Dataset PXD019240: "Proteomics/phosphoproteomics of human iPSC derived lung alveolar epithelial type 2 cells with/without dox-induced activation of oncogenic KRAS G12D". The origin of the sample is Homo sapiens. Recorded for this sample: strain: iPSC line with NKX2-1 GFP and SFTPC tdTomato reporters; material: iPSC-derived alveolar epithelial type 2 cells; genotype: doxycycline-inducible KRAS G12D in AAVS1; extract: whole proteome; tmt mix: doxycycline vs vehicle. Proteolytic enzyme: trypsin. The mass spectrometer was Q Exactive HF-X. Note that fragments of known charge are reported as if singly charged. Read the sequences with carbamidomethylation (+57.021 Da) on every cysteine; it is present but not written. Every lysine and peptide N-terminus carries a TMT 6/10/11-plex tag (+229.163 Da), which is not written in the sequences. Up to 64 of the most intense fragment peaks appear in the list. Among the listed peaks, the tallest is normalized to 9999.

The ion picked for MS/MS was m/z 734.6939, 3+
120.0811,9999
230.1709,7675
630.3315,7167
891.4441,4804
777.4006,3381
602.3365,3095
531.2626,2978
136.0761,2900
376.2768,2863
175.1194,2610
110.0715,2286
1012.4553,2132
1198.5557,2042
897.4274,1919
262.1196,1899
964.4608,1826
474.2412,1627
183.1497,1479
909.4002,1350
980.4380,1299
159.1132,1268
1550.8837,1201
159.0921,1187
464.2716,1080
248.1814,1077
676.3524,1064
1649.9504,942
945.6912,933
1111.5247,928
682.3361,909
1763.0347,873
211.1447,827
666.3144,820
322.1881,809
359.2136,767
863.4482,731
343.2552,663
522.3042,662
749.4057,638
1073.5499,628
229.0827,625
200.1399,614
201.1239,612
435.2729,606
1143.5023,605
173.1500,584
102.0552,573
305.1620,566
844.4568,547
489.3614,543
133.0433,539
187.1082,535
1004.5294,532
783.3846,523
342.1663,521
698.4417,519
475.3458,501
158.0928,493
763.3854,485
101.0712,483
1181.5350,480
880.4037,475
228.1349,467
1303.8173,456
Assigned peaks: 102.0552 = immonium E | 120.0811 = immonium F | 133.0433 = immonium C(cam) | 158.0928 = y(1)-NH3 | 159.1132 = internal SV-CO | 175.1194 = y(1) | 187.1082 = internal SV | 200.1399 = internal NI-CO | 201.1239 = internal IS | 228.1349 = internal NI | 230.1709 = tag ion | 262.1196 = internal FN | 305.1620 = y(2)-NH3 | 322.1881 = y(2) | 359.2136 = b(1) | 435.2729 = y(3) | 474.2412 = b(2) | 522.3042 = y(4) | 531.2626 = b(3) | 602.3365 = a(4) | 630.3315 = b(4) | 682.3361 = y(5) | 749.4057 = a(5) | 777.4006 = b(5) | 783.3846 = y(6) | 863.4482 = a(6) | 880.4037 = y(7)-NH3 | 891.4441 = b(6) | 897.4274 = y(7) | 1004.5294 = b(7) | 1012.4553 = y(8) | 1073.5499 = b(8)-H2O | 1111.5247 = y(9) | 1181.5350 = y(10)-NH3 | 1198.5557 = y(10)
Leading candidate: EDGVFNISVDNTCSLFR (near certain, 99%)
Modified residues: only the fixed ones
Calculated monoisotopic mass: 2201.0626 Da
Precursor mass error: -1.2 ppm
Matched intensity: 68%
Bond coverage: 16 of 16
Species: Homo sapiens
Neutral mass: 2201.060 Da
Residues whose order the peaks leave open: none